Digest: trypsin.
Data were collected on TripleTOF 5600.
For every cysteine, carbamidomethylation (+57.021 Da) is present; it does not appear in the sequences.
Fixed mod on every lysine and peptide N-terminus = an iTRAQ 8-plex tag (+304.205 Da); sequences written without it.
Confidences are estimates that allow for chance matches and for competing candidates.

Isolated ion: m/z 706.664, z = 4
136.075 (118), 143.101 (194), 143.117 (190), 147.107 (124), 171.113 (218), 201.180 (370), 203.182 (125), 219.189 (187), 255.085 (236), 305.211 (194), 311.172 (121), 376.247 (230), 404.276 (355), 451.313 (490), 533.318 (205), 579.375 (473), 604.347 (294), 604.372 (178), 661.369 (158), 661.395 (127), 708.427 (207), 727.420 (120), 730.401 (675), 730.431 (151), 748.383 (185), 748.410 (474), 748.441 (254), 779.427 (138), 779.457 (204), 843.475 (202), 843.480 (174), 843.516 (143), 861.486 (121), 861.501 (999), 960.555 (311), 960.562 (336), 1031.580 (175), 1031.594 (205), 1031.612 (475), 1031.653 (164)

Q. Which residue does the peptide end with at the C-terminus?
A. Residue: lysine (K).

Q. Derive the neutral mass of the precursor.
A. 2822.627 Da, found by subtracting 1.00728 from the m/z and multiplying the difference by 4.

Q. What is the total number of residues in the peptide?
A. Length: 24 residues.

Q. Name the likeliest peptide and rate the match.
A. VEAGSIVAVFGLGTVGLAVAEGAK
Confidence: 99%
Alternative assignments: none in contention

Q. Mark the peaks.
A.
internal VA-CO 143.117
internal VA 171.113
cleaved tag 305.211
b1+ 404.276
y1+ 451.313
b2+ 533.318
y3+ 579.375
b3+ 604.372
b4+ 661.395
y4+ 708.427
b5-H2O+ 730.401
b5+ 748.410
y5+ 779.457
b6-H2O+ 843.480
b6+ 861.501
b7+ 960.562
b8+ 1031.612

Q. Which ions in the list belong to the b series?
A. b1, b2, b3, b4, b5, b6, b7 and b8.